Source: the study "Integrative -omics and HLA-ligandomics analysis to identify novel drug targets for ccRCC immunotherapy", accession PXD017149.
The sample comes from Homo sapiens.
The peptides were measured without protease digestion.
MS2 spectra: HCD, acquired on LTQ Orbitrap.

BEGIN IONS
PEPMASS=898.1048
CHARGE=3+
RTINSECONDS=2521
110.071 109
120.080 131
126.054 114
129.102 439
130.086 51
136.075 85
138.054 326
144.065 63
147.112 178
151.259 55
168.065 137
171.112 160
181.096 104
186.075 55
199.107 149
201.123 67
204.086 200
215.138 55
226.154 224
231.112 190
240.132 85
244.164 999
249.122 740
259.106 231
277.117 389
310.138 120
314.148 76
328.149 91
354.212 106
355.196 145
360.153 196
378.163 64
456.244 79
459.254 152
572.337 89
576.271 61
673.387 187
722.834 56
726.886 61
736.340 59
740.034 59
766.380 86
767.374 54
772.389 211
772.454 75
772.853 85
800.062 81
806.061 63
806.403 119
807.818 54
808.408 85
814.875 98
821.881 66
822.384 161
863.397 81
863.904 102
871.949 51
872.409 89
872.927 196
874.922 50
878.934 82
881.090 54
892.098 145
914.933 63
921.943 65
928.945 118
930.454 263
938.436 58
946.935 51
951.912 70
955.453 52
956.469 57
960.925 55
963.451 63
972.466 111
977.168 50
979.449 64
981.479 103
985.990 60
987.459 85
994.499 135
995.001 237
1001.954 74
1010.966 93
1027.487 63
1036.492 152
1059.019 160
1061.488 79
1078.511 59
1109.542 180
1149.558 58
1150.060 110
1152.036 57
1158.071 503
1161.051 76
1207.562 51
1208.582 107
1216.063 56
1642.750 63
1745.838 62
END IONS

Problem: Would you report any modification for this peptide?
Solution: No.

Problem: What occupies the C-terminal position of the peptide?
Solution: Lysine, written K.

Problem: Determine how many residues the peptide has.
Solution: The peptide has 23 residues.

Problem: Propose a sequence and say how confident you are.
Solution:
  EFTPTEKDEYACRVNHVTLSQPK (high, 99%)

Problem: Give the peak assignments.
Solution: 110.071 imm. H | 120.080 imm. F | 129.102 y1-H2O | 130.086 y1-NH3 | 136.075 imm. Y | 147.112 y1 | 171.112 int(TP-CO) | 181.096 int(TP-H2O) | 199.107 int(TP) | 201.123 int(VT) | 215.138 int(TL) | 226.154 y2-H2O | 244.164 y2 | 249.122 a2 | 259.106 b2-H2O | 277.117 b2 | 310.138 int(PTE-H2O) | 328.149 int(PTE) | 354.212 y3-H2O | 355.196 y3-NH3 | 360.153 b3-H2O | 378.163 b3 | 456.244 int(PTEK) | 459.254 y4 | 572.337 y5 | 673.387 y6 | 726.886 y13++ | 772.454 y7 | 806.061 y21+++ | 892.098 p-H2O+++ | 921.943 y16-NH3++ | 930.454 y16++ | 951.912 b16-H2O++ | 960.925 b16++ | 985.990 y17-NH3++ | 994.499 y17++ | 995.001 y17++ isotope | 1001.954 b17-NH3++ | 1059.019 y18++ | 1109.542 y19++ | 1149.558 y20-NH3++ | 1150.060 y20-NH3++ isotope | 1152.036 b20-H2O++ | 1158.071 y20++ | 1161.051 b20++ | 1208.582 y21++ | 1216.063 b21-H2O++